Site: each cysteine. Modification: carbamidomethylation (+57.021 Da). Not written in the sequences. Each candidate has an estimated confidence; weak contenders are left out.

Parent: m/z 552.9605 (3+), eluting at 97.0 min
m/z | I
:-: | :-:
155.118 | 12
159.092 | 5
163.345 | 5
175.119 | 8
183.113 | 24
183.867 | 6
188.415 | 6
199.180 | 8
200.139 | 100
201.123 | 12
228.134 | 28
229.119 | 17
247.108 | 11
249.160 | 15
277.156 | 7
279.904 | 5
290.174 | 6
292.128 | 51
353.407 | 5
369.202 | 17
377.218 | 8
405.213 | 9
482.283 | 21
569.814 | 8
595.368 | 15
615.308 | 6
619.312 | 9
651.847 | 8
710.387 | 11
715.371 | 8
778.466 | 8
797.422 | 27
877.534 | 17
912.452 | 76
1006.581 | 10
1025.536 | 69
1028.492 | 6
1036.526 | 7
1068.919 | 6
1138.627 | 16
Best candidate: NLGAYIIDSDLLGHR
Probability correct: 99%
Modified residues: none
Elemental formula: C73H117N21O23
Monoisotopic mass: 1655.8631 Da
Mass error: -2.1 ppm
Backbone bonds with an ion: 10 of 14
From protein: Bifunctional coenzyme A synthase (Coasy, G3HLX5)
Residues: 379-393
Taxon: Cricetulus griseus
Neutral mass: 1655.860 Da
Order not shown by the fragments: N1-L2, G3-Y5, G13-H14
Peak labels: 175.119 y1; 200.139 a2; 201.123 internal ID-28; 228.134 b2; 229.119 internal ID; 249.160 internal YI-28; 277.156 internal YI; 292.128 internal GAY; 369.202 y3; 405.213 internal LGAY; 482.283 y4; 569.814 y10^2; 595.368 y5; 615.308 b6-17; 710.387 y6; 715.371 y13^2; 797.422 y7; 912.452 y8; 1025.536 y9; 1138.627 y10

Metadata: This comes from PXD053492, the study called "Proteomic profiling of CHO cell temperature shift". The sample was prepared from Cricetulus griseus. Conditions of this sample: strain: CHO-K1 (monoclonal antibody producing); material: cells; medium: SFM-II; treatment: temperature shift to 31 °C. Protease: trypsin. The instrument was Orbitrap Eclipse, and the fragmentation method was HCD.